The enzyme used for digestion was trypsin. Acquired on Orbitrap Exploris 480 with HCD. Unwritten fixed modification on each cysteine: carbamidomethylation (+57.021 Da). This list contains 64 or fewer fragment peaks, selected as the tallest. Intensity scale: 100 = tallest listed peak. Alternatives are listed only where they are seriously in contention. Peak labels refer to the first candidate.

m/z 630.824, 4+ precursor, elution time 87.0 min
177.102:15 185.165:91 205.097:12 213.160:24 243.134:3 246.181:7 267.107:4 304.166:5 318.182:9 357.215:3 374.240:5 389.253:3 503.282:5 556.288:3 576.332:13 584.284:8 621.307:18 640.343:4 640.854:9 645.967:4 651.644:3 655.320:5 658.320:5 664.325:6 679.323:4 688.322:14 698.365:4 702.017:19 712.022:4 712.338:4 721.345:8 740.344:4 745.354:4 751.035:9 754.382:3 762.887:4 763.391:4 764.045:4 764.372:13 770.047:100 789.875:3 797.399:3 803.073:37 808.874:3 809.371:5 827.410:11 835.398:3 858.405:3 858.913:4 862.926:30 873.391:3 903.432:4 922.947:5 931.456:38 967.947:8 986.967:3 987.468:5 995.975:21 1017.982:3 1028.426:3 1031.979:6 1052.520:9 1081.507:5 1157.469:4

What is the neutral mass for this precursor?
It is 2519.267 Da, since (m/z − 1.00728) × 4 gives that value.

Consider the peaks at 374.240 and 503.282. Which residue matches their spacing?
The two peaks differ by 129.042; this matches glutamate (E), residue mass 129.043.

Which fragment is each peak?
177.102 [internal GF-CO] | 185.165 [a2+] | 205.097 [internal GF] | 213.160 [b2+] | 243.134 [internal LE] | 246.181 [y2+] | 267.107 [internal EH] | 304.166 [internal VGF] | 318.182 [internal GFL] | 357.215 [y3-NH3+] | 374.240 [y3+] | 503.282 [y4+] | 576.332 [y9++] | 621.307 [y15+++] | 640.343 [y5+] | 640.854 [y10++] | 664.325 [y16+++] | 698.365 [y11++] | 702.017 [y17+++] | 751.035 [y18+++] | 762.887 [y12++] | 763.391 [y12++ isotope] | 770.047 [y19+++] | 803.073 [y20+++] | 827.410 [y13++] | 862.926 [y14++] | 922.947 [y15-NH3++] | 931.456 [y15++] | 986.967 [y16-H2O++] | 987.468 [y16-NH3++] | 995.975 [y16++] | 1052.520 [y17++]

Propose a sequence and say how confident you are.
IVGFLEHAEEDELREIHEQVK, 99%